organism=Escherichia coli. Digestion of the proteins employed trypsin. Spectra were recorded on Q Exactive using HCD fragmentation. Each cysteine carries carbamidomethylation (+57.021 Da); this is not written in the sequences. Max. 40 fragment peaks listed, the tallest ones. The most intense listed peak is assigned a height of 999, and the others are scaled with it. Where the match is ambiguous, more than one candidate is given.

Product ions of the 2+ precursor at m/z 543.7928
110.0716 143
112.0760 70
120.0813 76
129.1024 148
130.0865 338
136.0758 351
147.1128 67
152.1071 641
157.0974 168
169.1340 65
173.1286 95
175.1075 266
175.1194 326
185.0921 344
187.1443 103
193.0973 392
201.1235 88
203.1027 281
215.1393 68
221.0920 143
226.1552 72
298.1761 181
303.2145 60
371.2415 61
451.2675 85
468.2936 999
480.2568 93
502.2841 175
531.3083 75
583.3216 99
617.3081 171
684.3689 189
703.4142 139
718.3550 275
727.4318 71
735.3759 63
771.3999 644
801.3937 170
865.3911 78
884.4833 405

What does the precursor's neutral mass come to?
A neutral mass of 1085.571 Da follows from (m/z − 1.00728) × 2.

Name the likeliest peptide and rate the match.
TTLSTDPK[Crotonyl]R - 0.99

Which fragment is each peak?
468.2936 (y3), 771.3999 (y6), 884.4833 (y7), 185.0921 (b2-H2O), 175.1194 (y1), 203.1027 (b2), 175.1075 (a2), 684.3689 (y5), 298.1761 (b3-H2O), 187.1443 (internal TL-CO), 583.3216 (y4), 173.1286 (internal LS-CO), 201.1235 (internal LS), 451.2675 (y3-NH3), 215.1393 (internal TL), 371.2415 (y2)

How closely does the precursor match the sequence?
Referenced to the computed m/z of 543.7931, the error is -0.6 ppm.